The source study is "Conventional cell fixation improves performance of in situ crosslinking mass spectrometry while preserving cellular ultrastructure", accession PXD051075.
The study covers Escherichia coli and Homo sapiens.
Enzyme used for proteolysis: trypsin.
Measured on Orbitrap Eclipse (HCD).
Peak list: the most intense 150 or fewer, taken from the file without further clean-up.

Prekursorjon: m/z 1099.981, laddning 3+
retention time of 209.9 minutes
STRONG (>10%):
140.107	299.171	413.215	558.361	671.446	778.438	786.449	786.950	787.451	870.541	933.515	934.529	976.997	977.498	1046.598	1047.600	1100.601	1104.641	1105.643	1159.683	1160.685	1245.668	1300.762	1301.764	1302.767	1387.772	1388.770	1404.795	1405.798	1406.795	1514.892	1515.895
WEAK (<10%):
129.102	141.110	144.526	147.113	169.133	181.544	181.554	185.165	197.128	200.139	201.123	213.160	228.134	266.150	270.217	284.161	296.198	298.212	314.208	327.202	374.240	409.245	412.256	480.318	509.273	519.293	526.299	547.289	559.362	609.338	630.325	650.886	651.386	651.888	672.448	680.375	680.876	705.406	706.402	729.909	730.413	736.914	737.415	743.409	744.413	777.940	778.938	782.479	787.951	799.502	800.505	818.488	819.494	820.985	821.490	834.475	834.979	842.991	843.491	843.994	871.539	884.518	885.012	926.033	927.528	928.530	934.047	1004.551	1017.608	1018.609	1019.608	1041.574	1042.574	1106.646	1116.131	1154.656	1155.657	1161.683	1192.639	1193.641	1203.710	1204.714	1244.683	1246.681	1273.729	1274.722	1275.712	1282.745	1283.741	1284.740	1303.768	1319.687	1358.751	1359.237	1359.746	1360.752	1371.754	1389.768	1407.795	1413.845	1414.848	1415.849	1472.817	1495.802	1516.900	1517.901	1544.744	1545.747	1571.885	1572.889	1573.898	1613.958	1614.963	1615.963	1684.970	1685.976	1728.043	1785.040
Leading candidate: LVNLQHLDLLNNK[+56.0262]LVTLPVSFAQLK[+56.0262]NLK (confidence 90%)
Chemical formula: C153H257N39O41 | Calculated mass: 3296.9224 Da | Cleavages seen: 23 of 27 | From protein: Leucine-rich repeat-containing protein 59 (LRRC59, Q96AG4) | Position in protein: 84-111 | Taxon: Homo sapiens | Stretches of unproven order: L1-V2, L4-H6, N26-L27
Ions assigned:
- 129.10: y1-H2O
- 147.11: y1
- 169.13: PV-CO internal
- 185.17: a2
- 197.13: PV internal
- 200.14: NL-CO internal
- 201.12: VT internal
- 213.16: b2
- 228.13: NL internal
- 266.15: PVS-H2O internal
- 270.22: K[+56.0262]L-CO internal
- 284.16: PVS internal
- 296.20: LVT-H2O internal
- 298.21: K[+56.0262]L internal
- 299.17: NK[+56.0262] internal
- 314.21: LVT internal
- 327.20: b3
- 374.24: y3
- 412.26: NK[+56.0262]L internal
- 413.22: NNK[+56.0262] internal
- 526.30: LNNK[+56.0262] internal
- 558.36: y4
- 559.36: y4 isotope
- 630.33: PVSFAQ internal
- 650.89: y11++
- 651.39: y11++ isotope
- 651.89: y11++ 2nd isotope
- 671.45: y5
- 672.45: y5 isotope
- 705.41: b6
- 777.94: b13-NH3++
- 778.44: b13-NH3++ isotope
- 778.94: b13-NH3++ 2nd isotope
- 782.48: y6-NH3
- 786.45: b13++
- 786.95: b13++ isotope
- 787.45: b13++ 2nd isotope
- 787.95: b13++ 3rd isotope
- 799.50: y6
- 800.51: y6 isotope
- 818.49: b7
- 819.49: b7 isotope
- 834.48: b14-NH3++
- 834.98: b14-NH3++ isotope
- 842.99: b14++
- 843.49: b14++ isotope
- 843.99: b14++ 2nd isotope
- 870.54: y7
- 871.54: y7 isotope
- 933.52: b8
- 934.05: b16-H2O++
- 1017.61: y8
- 1018.61: a9
- 1019.61: a9 isotope
- 1046.60: b9
- 1047.60: b9 isotope
- 1104.64: y9
- 1105.64: y9 isotope
- 1106.65: y9 2nd isotope
- 1159.68: b10
- 1160.69: b10 isotope
- 1161.68: b10 2nd isotope
- 1203.71: y10
- 1204.71: y10 isotope
- 1273.73: b11
- 1274.72: b11 isotope
- 1282.75: y11-H2O
- 1283.74: y11-NH3
- 1284.74: y11-NH3 isotope
- 1300.76: y11
- 1301.76: y11 isotope
- 1302.77: y11 2nd isotope
- 1303.77: y11 3rd isotope
- 1387.77: b12
- 1388.77: b12 isotope
- 1389.77: b12 2nd isotope
- 1413.85: y12
- 1414.85: y12 isotope
- 1415.85: y12 2nd isotope
- 1514.89: y13
- 1515.90: y13 isotope
- 1516.90: y13 2nd isotope
- 1517.90: y13 3rd isotope
- 1571.89: b13
- 1572.89: b13 isotope
- 1573.90: b13 2nd isotope
- 1613.96: y14
- 1614.96: y14 isotope
- 1615.96: y14 2nd isotope
- 1684.97: b14
- 1685.98: b14 isotope